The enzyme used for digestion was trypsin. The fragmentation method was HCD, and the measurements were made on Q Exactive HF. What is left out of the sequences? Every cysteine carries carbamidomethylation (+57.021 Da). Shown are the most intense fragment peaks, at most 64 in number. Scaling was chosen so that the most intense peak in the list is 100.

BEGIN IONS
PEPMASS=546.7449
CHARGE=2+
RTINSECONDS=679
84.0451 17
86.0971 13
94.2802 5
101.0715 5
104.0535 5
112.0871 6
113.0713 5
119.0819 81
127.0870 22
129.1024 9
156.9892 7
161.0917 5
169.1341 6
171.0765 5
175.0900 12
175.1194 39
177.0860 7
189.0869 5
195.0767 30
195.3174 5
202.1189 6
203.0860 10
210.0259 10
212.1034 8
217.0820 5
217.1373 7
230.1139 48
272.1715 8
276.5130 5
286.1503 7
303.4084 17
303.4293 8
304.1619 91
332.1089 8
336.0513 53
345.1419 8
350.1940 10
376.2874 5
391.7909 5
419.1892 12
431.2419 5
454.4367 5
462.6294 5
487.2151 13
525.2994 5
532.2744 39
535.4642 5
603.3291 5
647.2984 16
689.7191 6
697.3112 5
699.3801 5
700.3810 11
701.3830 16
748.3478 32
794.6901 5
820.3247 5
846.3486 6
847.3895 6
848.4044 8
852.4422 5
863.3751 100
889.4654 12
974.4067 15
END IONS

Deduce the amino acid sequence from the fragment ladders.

With a charge of 2+, the precursor at m/z 546.7449 amounts to 1091.475 Da as a neutral molecule.

y series, C-terminal residue first, counted from water plus a proton (19.018):
y1 175.1194: +156.1016 = R
y2 304.1619: +129.0425 = E
y3 419.1892: +115.0273 = D
y4 532.2744: +113.0852 = L/I
y5 647.2984: +115.0240 = D
y6 748.3478: +101.0494 = T
y7 863.3751: +115.0273 = D
Spacing between the final y ion and MH+: 229.11 = a gap that could be Q + T

b ions read from the N-terminal end; the starting point is a proton (1.007):
b2 230.1139: +229.1066 = a gap that could be Q + T
b3 345.1419: +115.0280 = D

What the steps support is (229.1066 Da)DTDLDER; they leave the rest open. Any L could be I.

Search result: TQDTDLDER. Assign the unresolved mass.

- TQ: calculated 229.106, observed 229.1066
Total: 1091.473 Da calculated, 1091.475 Da from the precursor.

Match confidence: confident
Fragment matches: 175.1194 (y1), 304.1619 (y2), 419.1892 (y3), 532.2744 (y4), 647.2984 (y5), 748.3478 (y6), 863.3751 (y7), 230.1139 (b2), 345.1419 (b3), 286.1503 (y2-H2O), 846.3486 (y7-NH3), 974.4067 (y8-NH3), 487.2151 (y8-H2O++), 212.1034 (b2-H2O), 202.1189 (a2), 189.0869 (internal DT-CO), 217.0820 (internal DT), 332.1089 (internal DTD), 84.0451 (imm(E-H2O)), 86.0971 (imm(L/I)), 101.0715 (imm(Q)), 112.0871 (imm(R-NH3))